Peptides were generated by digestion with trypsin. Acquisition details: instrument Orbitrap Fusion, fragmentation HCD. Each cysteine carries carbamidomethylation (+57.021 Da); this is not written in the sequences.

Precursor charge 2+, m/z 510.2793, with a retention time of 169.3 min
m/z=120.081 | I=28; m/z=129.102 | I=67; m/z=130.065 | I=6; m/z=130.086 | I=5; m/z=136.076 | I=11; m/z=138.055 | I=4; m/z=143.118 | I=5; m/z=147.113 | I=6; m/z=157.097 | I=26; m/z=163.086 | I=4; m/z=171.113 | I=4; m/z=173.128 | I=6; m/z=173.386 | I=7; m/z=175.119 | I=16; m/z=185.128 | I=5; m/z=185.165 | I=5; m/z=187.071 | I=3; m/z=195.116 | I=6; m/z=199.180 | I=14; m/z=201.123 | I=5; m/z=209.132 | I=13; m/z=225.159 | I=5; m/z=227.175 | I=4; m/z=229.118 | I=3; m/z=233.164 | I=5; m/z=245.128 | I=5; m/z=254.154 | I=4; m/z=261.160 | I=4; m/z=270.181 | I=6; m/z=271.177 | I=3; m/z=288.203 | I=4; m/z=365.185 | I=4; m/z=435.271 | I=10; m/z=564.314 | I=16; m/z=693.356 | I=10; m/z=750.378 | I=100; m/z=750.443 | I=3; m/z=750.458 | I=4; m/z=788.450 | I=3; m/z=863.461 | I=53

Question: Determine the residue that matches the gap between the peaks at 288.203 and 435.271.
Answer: The residue matching the gap of 147.068 is phenylalanine (F), residue mass 147.068.

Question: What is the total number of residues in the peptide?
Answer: 8 residues long.

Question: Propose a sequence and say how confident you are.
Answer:
  (+43.01)-IIGEEFIR | 85%
  something unlisted | 15%

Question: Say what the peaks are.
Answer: {"175.119": "y1", "288.203": "y2", "435.271": "y3", "564.314": "y4", "693.356": "y5", "750.378": "y6", "863.461": "y7", "157.097": "b1", "270.181": "b2", "271.177": "y2-NH3", "129.102": "a1", "143.118": "internal IG-CO", "171.113": "internal IG", "187.071": "internal GE", "233.164": "internal FI-CO", "261.160": "internal FI", "120.081": "imm. F"}

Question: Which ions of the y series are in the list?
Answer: y1, y2, y3, y4, y5, y6 and y7.